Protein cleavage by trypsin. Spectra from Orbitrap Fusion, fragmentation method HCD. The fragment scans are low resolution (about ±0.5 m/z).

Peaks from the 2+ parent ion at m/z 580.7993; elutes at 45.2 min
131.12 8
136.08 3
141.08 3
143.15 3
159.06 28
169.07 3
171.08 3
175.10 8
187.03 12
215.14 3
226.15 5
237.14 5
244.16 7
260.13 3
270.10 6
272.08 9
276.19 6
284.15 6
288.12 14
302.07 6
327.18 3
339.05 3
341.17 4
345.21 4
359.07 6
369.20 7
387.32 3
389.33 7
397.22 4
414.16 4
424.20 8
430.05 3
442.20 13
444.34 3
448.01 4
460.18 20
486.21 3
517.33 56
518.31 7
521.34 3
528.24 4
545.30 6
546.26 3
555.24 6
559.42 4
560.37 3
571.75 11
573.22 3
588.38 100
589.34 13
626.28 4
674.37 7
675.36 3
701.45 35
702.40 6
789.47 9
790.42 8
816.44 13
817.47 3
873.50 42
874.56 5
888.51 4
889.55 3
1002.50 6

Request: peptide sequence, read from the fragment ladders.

Precursor neutral mass is 1159.584 Da (m/z 580.7993, charge state 2+).

Stepping through the y ions from the C-terminus, beginning from water plus a proton (19.018):
y1 175.10: +156.08 = R
y2 276.19: +101.09 = T
y3 389.33: +113.14 = L/I
y(n) 517.33: +128.00 = a gap (could be K/Q, or A + G, in either order)
y(n) 588.38: +71.05 = A
y(n) 701.45: +113.07 = L/I
y(n) 816.44: +114.99 = D
y(n) 873.50: +57.06 = G
y(n) 1002.50: +129.00 = E
From the last y ion to the intact peptide (MH+): 158.09 = a gap (could be A + S, or G + T, in either order)

b series (read from the N-terminus; start 1.007, a proton):
b2 159.06: +158.05 = a gap (could be A + S, or G + T, in either order)
b3 288.12: +129.06 = E
b4 345.21: +57.09 = G
b5 460.18: +114.97 = D
b6 573.22: +113.04 = L/I

These singly charged ions give only part of the sequence: [158.05 Da]EGDLA[128.00 Da]LTR. L stands for leucine or isoleucine, which have the same mass.

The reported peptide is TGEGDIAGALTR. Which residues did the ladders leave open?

- TG: calculated 158.069, observed 158.05
- GA: calculated 128.059, observed 128.00
Whole peptide: calculated 1159.583 Da, measured 1159.584.

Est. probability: 99%
Annotation: 131.12: a2; 141.08: b2-H2O; 159.06: b2; 175.10: y1; 260.13: a3; 270.10: b3-H2O; 276.19: y2; 288.12: b3; 327.18: b4-H2O; 345.21: b4; 389.33: y3; 442.20: b5-H2O; 460.18: b5; 517.33: y5; 518.31: y5 isotope; 545.30: a6; 555.24: b6-H2O; 571.75: precursor-H2O++; 573.22: b6; 588.38: y6; 589.34: y6 isotope; 626.28: b7-H2O; 701.45: y7; 702.40: y7 isotope; 816.44: y8; 817.47: y8 isotope; 873.50: y9; 874.56: y9 isotope; 1002.50: y10